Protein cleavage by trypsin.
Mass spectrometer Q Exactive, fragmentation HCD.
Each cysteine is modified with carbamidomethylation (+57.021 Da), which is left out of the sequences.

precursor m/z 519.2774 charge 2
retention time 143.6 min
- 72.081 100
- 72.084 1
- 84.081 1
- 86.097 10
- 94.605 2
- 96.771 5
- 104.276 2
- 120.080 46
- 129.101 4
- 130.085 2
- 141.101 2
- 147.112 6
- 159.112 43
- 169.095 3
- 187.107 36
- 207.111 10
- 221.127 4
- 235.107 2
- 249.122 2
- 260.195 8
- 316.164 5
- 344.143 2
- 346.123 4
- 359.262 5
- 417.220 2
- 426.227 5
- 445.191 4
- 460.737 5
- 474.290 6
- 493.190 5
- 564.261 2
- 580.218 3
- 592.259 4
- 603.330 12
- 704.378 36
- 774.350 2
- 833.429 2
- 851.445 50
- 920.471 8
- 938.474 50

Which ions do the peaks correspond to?
147.112,y(1) +K
260.195,y(2) +L
359.262,y(3) +V
474.290,y(4) +D
603.330,y(5) +E
704.378,y(6) +T
851.445,y(7) +F
426.227,y(7)(2+)
938.474,y(8) +S
187.107,b(2) +VS
564.261,b(5) +FTE
129.101,y(1)-18
130.085,y(1)-17
833.429,y(7)-18
417.220,y(7)-18(2+)
920.471,y(8)-18
460.737,y(8)-18(2+)
169.095,b(2)-18
316.164,b(3)-18
159.112,a(2)
207.111,int SF-28
221.127,int FT-28
235.107,int SF
249.122,int FT
344.143,int EDV
346.123,int TED
445.191,int TEDV
493.190,int FTED
72.081,V immonium
84.081,K-17 immonium
86.097,L/I immonium
120.080,F immonium

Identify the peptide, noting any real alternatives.
VSFTEDVLK
Reliability: 99%

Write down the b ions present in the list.
b2 and b5.

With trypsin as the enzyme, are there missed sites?
No, none.

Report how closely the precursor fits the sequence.
The computed m/z is 519.2793; the error is therefore -3.7 ppm.

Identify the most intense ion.
Ion: V immonium. m/z: 72.081. Corresponds to the immonium ion of valine.